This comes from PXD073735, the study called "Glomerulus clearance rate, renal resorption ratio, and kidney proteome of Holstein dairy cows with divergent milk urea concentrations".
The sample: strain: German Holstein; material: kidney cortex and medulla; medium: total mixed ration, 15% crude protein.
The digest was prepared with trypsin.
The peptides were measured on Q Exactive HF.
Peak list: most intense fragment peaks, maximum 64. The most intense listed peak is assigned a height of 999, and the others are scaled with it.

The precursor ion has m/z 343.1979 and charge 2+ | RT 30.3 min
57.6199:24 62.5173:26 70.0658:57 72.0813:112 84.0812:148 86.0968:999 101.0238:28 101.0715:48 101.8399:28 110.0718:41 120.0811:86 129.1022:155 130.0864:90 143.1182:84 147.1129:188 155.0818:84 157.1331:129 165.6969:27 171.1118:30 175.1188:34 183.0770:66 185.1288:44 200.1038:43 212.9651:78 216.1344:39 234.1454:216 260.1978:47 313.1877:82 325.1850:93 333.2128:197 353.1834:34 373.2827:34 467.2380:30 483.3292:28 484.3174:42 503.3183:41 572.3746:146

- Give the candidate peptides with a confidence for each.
  [-17.0265]-QAGLVSK (confidence 95%)

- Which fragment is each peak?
  86.0968 = L/I immonium, 234.1454 = y2, 333.2128 = y3, 147.1129 = y1, 129.1022 = y1-H2O, 84.0812 = K-NH3 immonium, 72.0813 = V immonium, 325.1850 = a4, 130.0864 = y1-NH3, 155.0818 = a2, 143.1182 = int GL-CO, 183.0770 = b2, 101.0715 = Q immonium, 503.3183 = y5, 216.1344 = y2-H2O, 353.1834 = b4, 171.1118 = int GL

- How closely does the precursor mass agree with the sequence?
  Error +0.9 ppm vs. calculated m/z 343.1976.